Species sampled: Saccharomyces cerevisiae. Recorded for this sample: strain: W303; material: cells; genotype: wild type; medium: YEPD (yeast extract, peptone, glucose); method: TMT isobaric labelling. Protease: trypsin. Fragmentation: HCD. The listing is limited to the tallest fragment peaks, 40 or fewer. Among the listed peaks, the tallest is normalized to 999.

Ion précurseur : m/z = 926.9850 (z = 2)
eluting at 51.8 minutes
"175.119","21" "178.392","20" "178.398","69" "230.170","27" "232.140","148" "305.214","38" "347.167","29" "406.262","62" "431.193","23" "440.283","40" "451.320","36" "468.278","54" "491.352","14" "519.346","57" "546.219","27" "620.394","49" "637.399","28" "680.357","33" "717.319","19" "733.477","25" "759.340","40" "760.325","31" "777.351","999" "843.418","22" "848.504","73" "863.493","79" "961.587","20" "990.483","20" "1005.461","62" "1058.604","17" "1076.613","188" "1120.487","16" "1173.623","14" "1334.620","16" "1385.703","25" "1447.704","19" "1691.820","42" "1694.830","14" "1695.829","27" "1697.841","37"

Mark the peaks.
175.119 y1 +R | 232.140 y2 +G | 347.167 y3 +D | 777.351 y7 | 1005.461 y9 +LD | 1120.487 y10 +D | 1334.620 y12 +TI | 1447.704 y13 +I | 406.262 b1 +(tmtpro)-T | 519.346 b2 +I | 620.394 b3 +T | 733.477 b4 +I | 848.504 b5 +D | 961.587 b6 +L | 1076.613 b7 +D | 759.340 y7-H2O | 760.325 y7-NH3 | 1058.604 b7-H2O | 491.352 a2 | 431.193 PGFE internal | 546.219 PGFED internal | 305.214 whole tag

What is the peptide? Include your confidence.
(tmtpro)-TITIDLDPGFEDGR
Confidence in the match: secure, 99%
Runners-up: none

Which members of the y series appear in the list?
y1, y2, y3, y7, y9, y10, y12 and y13.

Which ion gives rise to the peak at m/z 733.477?
The m/z 733.477 peak is b4, meaning the first 4 residues (TITI), charge 1+.

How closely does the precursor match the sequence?
Calculation gives m/z 926.9842, hence an error of +0.8 ppm.

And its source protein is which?
Nuclear cap-binding protein subunit 2 (CBC2, Q08920), residues 116 to 129.